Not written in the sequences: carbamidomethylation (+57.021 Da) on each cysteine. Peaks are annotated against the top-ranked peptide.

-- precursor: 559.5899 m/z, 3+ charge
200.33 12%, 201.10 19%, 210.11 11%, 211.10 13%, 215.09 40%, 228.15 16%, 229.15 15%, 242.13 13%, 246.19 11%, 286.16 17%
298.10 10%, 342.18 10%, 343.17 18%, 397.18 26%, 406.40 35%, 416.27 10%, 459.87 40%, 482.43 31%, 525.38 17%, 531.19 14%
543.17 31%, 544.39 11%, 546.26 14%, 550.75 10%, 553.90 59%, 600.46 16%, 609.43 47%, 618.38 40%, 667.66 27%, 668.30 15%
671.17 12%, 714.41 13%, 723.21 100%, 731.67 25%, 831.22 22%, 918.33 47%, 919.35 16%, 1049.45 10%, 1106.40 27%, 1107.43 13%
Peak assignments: 215.09 [b2+]; 228.15 [y2-H2O+]; 246.19 [y2+]; 286.16 [b5++]; 343.17 [b3+]; 416.27 [y6++]; 459.87 [y7++]; 525.38 [y8++]; 543.17 [y4+]; 609.43 [y10-H2O++]; 618.38 [y10++]; 667.66 [y11++]; 671.17 [y5+]; 731.67 [y12++]; 831.22 [y6+]; 918.33 [y7+]; 919.35 [y7+ isotope]; 1049.45 [y8+]; 1106.40 [y9+]; 1107.43 [y9+ isotope]
Top candidate: TLQVEGMSCQHCVK (very high)
PTMs: only the fixed ones; Chemical formula: C67H113N21O23S3; Calculated monoisotopic mass: 1675.7480 Da; Explained intensity: 52%; Bond coverage: 10 of 13; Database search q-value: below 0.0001; Source protein: Copper chaperone CopZ (copZ, O32221); Position in protein: 5-18; Neutral mass: 1675.748 Da; Residues the ladder does not order: T1-L2, H11-C12, V13-K14

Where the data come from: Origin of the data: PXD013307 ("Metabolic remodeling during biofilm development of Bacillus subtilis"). Biological source: Bacillus subtilis subsp. subtilis NCIB 3610 = ATCC 6051 = DSM 10. Experimental condition: strain: NCIB 3610; material: pellicle biofilm cells; time: 28 h. Protein digestion was performed with trypsin. Fragmentation was carried out by HCD. Low-resolution MS/MS; allow 0.5 m/z on fragment masses.